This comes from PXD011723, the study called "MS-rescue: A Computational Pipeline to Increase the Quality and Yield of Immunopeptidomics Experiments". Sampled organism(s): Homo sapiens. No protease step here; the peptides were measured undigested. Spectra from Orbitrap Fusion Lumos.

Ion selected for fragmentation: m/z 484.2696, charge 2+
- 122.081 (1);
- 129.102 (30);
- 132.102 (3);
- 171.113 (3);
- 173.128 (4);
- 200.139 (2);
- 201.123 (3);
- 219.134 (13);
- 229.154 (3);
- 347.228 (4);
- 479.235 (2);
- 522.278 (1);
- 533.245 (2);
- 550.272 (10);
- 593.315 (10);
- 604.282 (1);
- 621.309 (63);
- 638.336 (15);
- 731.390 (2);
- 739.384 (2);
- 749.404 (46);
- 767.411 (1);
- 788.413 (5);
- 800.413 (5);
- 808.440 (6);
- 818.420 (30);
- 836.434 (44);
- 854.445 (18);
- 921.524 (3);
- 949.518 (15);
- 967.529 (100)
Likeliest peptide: (-17.03)-QPRNAAKSL - 99%
Precursor error: -0.0 ppm
Matched intensity: 77%
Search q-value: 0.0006
Organism: Homo sapiens
Residues whose order the peaks leave open: Q1-N4
Fragment annotation: 132.102 = y(1); 219.134 = y(2); 347.228 = y(3); 479.235 = b(4); 550.272 = b(5); 621.309 = b(6); 749.404 = b(7); 836.434 = b(8); 201.123 = y(2)-H2O; 533.245 = b(5)-NH3; 604.282 = b(6)-NH3; 731.390 = b(7)-H2O; 818.420 = b(8)-H2O; 522.278 = a(5); 593.315 = a(6); 808.440 = a(8); 967.529 = p; 200.139 = int AK